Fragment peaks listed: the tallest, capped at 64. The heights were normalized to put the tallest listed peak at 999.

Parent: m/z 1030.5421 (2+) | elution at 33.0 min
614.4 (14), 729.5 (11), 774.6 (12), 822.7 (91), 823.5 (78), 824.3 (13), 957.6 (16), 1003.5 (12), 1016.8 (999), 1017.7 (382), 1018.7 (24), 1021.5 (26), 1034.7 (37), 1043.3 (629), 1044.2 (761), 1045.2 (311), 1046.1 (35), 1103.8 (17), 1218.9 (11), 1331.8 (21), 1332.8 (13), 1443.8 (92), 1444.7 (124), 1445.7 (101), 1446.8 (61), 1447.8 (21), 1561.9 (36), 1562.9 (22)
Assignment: GKELAN(+0.98)DLDTEVTAVVLGSK (good)
Modifications: deamidation on N6; Chemical formula: C88H150N22O34; Precursor mass error: +0.6 ppm; Matched intensity: 5%; Bonds covered: 5 of 19; Species: Eubacterium limosum
Assignments: 774.6 = y8; 1103.8 = y11; 1331.8 = y13; 1561.9 = y15; 614.4 = b6; 729.5 = b7; 957.6 = b9; 1021.5 = precursor-18(2+); 1332.8 = y13 isotope; 1562.9 = y15 isotope

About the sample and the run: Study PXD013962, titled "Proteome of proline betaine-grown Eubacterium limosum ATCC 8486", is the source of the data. Sample organism: Eubacterium limosum. Experimental condition: strain: ATCC 8486; material: cells; medium: defined medium with 50 mM proline betaine; treatment: growth substrate proline betaine. Digestion protease: trypsin. Instrument | Orbitrap Fusion. Fragments were measured at unit resolution, so match them within 0.5 m/z.